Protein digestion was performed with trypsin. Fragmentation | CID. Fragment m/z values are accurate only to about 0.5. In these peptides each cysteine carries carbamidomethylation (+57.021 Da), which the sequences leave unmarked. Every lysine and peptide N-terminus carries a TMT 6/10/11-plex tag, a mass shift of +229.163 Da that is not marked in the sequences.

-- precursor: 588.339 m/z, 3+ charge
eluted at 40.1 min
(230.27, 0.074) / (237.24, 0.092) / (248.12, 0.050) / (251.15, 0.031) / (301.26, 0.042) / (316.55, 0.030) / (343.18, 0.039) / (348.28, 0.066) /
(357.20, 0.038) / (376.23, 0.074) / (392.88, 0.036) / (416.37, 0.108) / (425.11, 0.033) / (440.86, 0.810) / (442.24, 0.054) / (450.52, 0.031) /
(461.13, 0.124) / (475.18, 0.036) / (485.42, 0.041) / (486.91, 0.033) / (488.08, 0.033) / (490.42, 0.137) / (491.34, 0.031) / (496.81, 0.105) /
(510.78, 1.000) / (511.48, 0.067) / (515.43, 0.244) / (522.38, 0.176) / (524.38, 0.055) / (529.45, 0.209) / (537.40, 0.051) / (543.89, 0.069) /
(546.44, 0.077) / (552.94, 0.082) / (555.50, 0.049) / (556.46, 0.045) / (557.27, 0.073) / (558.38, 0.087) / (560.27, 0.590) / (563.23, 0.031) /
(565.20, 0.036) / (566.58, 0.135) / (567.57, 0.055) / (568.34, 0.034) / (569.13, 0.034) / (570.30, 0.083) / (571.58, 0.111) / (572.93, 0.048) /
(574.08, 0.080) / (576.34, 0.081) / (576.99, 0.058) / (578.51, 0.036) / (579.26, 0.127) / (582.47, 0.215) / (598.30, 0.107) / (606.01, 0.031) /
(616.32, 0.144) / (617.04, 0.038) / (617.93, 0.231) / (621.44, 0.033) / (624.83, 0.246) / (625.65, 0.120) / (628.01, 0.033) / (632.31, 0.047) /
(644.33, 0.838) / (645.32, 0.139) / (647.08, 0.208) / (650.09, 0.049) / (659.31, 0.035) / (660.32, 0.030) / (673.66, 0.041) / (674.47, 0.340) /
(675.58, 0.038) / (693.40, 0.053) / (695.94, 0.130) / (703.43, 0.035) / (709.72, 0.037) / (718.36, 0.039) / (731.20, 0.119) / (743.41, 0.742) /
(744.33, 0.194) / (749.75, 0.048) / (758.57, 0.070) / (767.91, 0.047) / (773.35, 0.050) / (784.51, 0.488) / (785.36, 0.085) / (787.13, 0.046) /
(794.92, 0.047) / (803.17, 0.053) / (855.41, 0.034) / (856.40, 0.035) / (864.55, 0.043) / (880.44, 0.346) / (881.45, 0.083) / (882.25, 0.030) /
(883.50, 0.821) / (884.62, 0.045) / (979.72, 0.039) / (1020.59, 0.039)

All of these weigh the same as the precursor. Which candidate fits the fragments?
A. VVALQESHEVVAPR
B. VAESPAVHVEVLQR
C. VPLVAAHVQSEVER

VAESPAVHVEVLQR, option B.

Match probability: 99%
Marked peaks: 416.37 -> y3, 515.43 -> y4, 644.33 -> y5, 743.41 -> y6, 880.44 -> y7, 440.86 -> y7++, 490.42 -> y8++, 617.93 -> y11++, 529.45 -> b3, 616.32 -> b4, 784.51 -> b6, 883.50 -> b7, 1020.59 -> b8, 510.78 -> b8++, 560.27 -> b9++, 624.83 -> b10++, 674.47 -> b11++, 731.20 -> b12++, 794.92 -> b13++, 598.30 -> b4-H2O, 301.26 -> a1, 582.47 -> precursor-H2O+++, 645.32 -> y5 isotope, 744.33 -> y6 isotope, 785.36 -> b6 isotope, 881.45 -> y7 isotope, 884.62 -> b7 isotope